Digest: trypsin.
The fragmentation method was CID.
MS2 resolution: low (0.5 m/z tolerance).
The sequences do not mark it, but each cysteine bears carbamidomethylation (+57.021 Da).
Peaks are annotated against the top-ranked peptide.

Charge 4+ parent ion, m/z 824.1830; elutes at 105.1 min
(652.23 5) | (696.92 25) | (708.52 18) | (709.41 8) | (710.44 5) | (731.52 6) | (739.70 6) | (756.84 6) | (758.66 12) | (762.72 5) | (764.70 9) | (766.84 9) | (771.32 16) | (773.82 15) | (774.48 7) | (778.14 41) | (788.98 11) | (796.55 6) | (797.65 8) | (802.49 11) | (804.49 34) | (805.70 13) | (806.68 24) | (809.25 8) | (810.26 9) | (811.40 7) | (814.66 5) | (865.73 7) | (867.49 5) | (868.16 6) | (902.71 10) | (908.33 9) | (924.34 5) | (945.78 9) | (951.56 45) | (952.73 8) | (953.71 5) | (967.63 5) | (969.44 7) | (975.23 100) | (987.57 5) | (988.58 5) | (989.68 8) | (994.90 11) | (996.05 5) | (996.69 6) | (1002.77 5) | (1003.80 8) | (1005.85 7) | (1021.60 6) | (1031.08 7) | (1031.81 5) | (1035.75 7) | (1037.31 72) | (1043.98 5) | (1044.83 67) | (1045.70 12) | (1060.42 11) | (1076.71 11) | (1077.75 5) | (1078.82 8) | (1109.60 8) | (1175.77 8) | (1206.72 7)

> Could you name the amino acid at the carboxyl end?
K = lysine.

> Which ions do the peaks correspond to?
804.49: y6, 989.68: y8 +GK, 1076.71: y9 +S, 1175.77: y10 +V, 1044.83: y19++, 696.92: y19+++, 758.66: y21+++ +GK, 908.33: y25+++, 951.56: y26+++ +E, 975.23: y27+++ +A, 1037.31: y28+++ +W, 1021.60: b9, 1206.72: b11 +GK, 1003.80: b19++, 1109.60: b21++ +IV, 1060.42: b10-H2O or b20++, 1077.75: y9 isotope

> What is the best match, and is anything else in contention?
ANWAEQIAHGKPSGIDTQTIVSGKPVWFQK (near certain, 99%)

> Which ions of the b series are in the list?
b9, b11, b19 and b21.